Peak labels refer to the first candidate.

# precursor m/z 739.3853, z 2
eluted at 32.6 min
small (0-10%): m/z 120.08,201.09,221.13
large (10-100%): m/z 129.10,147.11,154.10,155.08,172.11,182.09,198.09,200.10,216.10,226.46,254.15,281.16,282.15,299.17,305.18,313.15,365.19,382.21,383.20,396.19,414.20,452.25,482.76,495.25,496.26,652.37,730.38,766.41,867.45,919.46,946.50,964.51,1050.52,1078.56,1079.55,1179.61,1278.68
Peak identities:
- y1 +K, 147.11
- y3 +GT, 305.18
- y4 +F, 452.25
- y6 +TV, 652.37
- y7 +N, 766.41
- y8 +T, 867.45
- y9 +P, 964.51
- y9^2, 482.76
- y10 +N, 1078.56
- y11 +T, 1179.61
- y12 +V, 1278.68
- b2 +QA, 200.10
- b3 +V, 299.17
- y1-H2O, 129.10
- y9-H2O, 946.50
- b2-H2O, 182.09
- b3-H2O, 281.16
- b3-NH3, 282.15
- b4-H2O, 382.21
- b4-NH3, 383.20
- b5-H2O, 496.26
- a2, 172.11
- precursor-H2O^2, 730.38
- TN-H2O internal, 198.09
- TN internal, 216.10
- TNP internal, 313.15
- TNPT internal, 414.20
- imm. F, 120.08
Possible identities:
1) QAVTNPTNTVFGTK	99%
Elemental formula: C64H104N18O22; Calculated mass: 1476.7573 Da; Bonds covered: 10 of 13; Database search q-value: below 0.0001; Measured neutral mass: 1476.756 Da; Order not fixed by the main ion series: Q1-A2, T9-V10, G12-T13

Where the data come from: Proteolysis was carried out with trypsin. Fragmentation: HCD.